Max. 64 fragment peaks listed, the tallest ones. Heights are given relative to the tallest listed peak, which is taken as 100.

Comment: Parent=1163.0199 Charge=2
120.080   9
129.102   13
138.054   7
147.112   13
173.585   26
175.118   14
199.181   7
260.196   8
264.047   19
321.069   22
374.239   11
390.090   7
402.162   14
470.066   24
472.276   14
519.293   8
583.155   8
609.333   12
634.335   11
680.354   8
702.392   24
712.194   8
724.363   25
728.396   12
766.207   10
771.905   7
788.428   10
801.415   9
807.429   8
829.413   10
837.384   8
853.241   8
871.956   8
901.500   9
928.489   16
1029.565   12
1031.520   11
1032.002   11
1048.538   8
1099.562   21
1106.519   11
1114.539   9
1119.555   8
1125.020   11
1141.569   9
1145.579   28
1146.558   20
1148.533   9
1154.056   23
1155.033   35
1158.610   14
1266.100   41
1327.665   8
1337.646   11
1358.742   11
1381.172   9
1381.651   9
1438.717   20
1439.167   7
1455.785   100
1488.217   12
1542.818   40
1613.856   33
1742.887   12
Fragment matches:
m/z 147.112: y1 +K
m/z 260.196: y2 +L
m/z 374.239: y3 +N
m/z 788.428: y6 +REE
m/z 901.500: y7 +L
m/z 1029.565: y8 +Q
m/z 1158.610: y9 +E
m/z 1358.742: y11 +SL
m/z 1455.785: y12 +P
m/z 728.396: y12^2
m/z 1542.818: y13 +S
m/z 771.905: y13^2
m/z 1613.856: y14 +A
m/z 807.429: y14^2
m/z 1742.887: y15 +E
m/z 871.956: y15^2
m/z 928.489: y16^2 +L
m/z 1031.520: y18^2 +GC[Methylthio]
m/z 264.047: b2 +NC[Methylthio]
m/z 321.069: b3 +G
m/z 470.066: b4 +C[Methylthio]
m/z 583.155: b5 +L
m/z 712.194: b6 +E
m/z 129.102: y1-H2O
m/z 1141.569: y9-NH3
m/z 766.207: b7-NH3
m/z 853.241: b8-NH3
Proposed peptide: NC[Methylthio]GC[Methylthio]LEASPSLEQLREENLK - 0.99
Modifications: methylthio (MMTS) blocking on C2 and methylthio (MMTS) blocking on C4; Chemical formula: C93H157N27O34S4; Monoisotopic mass: 2324.0269 Da; Intensity explained: 46%; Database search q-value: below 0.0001; Protein's organism: Mus musculus; Residues the ladder does not order: N1-C2, S10-L11, R15-E17

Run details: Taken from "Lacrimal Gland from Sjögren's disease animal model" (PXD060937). The sample comes from Mus musculus. Experimental condition: material: lacrimal gland; strain: BALB/c; health: healthy control; time: 38 weeks of age; extract: urea lysate, S-Trap tryptic digest. Proteins were proteolysed with trypsin. Setup: Orbitrap Fusion ETD, HCD.